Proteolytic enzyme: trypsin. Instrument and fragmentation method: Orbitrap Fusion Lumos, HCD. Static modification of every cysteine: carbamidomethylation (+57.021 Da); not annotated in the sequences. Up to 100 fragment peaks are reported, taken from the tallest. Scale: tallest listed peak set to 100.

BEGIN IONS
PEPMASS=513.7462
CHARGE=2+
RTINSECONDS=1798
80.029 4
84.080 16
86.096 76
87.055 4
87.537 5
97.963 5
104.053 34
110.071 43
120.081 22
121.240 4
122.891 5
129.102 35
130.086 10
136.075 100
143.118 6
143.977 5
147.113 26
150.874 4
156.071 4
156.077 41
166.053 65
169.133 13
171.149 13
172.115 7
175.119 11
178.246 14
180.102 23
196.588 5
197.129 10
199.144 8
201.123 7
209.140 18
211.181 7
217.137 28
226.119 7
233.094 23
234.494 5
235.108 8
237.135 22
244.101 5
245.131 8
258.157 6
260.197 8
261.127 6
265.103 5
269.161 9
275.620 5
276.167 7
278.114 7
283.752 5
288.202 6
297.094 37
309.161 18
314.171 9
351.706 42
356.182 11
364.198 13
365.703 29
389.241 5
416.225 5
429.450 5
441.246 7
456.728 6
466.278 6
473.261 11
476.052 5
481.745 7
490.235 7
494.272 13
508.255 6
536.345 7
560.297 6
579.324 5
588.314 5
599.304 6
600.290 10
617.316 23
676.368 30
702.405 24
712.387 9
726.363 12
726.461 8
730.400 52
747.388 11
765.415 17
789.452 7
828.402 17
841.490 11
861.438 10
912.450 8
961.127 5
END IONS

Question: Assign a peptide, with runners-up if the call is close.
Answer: HVHVSGLMM(+15.99)
Confidence: 0.99
Other candidates: -

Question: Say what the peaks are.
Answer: L/I immonium 86.10, M immonium 104.05, H immonium 110.07, y1 166.05, a2 209.14, y2-CH4SO 233.09, b2 237.14, y2 297.09, b6++ 309.16, b3-H2O 356.18, b7++ 365.70, b4 473.26, p-CH4SO++ 481.75, y5-CH4SO 490.24, b5 560.30, b6-H2O 599.30, b6 617.32, a7 702.41, b7-H2O 712.39, y7-CH4SO 726.36, b7 730.40, b8 861.44

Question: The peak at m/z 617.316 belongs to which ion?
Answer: That peak, m/z 617.316, is b6: the first 6 residues (HVHVSG), charge 1+.